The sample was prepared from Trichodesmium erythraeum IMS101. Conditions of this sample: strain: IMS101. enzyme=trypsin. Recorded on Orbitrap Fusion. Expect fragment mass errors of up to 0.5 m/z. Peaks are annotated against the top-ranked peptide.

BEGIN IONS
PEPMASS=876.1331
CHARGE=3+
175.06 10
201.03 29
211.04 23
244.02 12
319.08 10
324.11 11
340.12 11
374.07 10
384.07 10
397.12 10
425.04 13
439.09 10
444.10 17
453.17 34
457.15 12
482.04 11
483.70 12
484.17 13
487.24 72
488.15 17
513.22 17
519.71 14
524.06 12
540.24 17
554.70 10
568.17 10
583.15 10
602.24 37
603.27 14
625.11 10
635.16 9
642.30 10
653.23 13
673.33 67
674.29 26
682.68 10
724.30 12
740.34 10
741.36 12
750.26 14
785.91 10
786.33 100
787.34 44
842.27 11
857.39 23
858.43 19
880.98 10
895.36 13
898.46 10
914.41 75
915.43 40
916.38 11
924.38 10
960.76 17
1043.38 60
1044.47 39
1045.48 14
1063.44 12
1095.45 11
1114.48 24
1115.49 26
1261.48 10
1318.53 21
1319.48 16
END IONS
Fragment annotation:
- y1+, 175.06
- y3+, 374.07
- y4+, 487.24
- y4++, 244.02
- y5+, 602.24
- y6+, 673.33
- y7+, 786.33
- y8+, 857.39
- y9+, 914.41
- y10+, 1043.38
- y11+, 1114.48
- y12+, 1261.48
- y13+, 1318.53
- b2+, 201.03
- b6+, 653.23
- b7+, 740.34
- b9+, 924.38
- b12+, 1095.45
- y4+ 13C, 488.15
- y5+ 13C, 603.27
- y6+ 13C, 674.29
- y7+ 13C, 787.34
- y9+ 13C, 915.43
- y10+ 13C, 1044.47
- y13+ 13C, 1319.48
Candidate: VTPLLESLAGGGAAAGFAEGAIADLQAR
Match confidence: 99%
Close rivals: none close
Modified residues: none; Precursor error: +0.5 ppm; Explained intensity: 61%; Bonds covered: 17 of 27; Protein match: von Willebrand factor, type A (Tery_3147, Q10ZP7); Residues whose order the peaks leave open: V1-T2, P3-E6, L8-A9, Q26-A27